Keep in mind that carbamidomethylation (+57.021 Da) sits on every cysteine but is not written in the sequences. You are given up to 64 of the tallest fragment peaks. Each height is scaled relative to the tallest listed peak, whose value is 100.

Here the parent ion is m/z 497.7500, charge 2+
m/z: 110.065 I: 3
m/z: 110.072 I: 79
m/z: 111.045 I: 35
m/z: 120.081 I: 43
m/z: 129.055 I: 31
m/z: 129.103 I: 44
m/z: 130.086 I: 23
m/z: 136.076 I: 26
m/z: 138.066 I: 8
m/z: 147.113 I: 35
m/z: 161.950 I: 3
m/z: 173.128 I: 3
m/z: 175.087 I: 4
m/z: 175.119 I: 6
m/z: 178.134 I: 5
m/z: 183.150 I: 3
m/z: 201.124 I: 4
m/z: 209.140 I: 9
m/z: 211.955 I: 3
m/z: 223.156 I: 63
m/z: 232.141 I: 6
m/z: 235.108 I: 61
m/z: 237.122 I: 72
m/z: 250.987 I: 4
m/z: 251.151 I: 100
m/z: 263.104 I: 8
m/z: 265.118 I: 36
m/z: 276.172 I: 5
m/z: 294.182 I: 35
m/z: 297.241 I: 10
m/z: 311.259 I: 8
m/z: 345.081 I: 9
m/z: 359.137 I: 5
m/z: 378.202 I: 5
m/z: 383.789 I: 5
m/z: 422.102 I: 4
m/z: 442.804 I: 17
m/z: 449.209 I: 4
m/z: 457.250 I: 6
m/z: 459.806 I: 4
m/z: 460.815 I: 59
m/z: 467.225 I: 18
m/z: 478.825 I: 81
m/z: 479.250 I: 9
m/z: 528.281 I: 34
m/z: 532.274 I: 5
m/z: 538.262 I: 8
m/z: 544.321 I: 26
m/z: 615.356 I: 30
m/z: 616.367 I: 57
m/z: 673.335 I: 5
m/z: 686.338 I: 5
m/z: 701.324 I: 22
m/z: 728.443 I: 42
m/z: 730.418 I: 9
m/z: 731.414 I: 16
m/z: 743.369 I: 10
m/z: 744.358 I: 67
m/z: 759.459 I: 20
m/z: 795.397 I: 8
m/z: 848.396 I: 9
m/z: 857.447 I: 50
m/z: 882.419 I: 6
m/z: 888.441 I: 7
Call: HLTDAYFK
Reliability: favoured, 80%
Lower-ranked matches: another sequence or form - outside chance, 20%
Precursor neutral mass: 993.485 Da
Assignments: y1 +K 147.113, y2 +F 294.182, y3 +Y 457.250, y4 +A 528.281, y6 +TD 744.358, y7 +L 857.447, b2 +HL 251.151, b4 +TD 467.225, b5 +A 538.262, b6 +Y 701.324, b7 +F 848.396, y1-H2O 129.103, y1-NH3 130.086, y2-H2O 276.172, a2 223.156, a6 673.335, AY internal 235.108, immonium H 110.072, immonium F 120.081, immonium Y 136.076

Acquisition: Sample: Homo sapiens. Spectra were acquired by HCD fragmentation.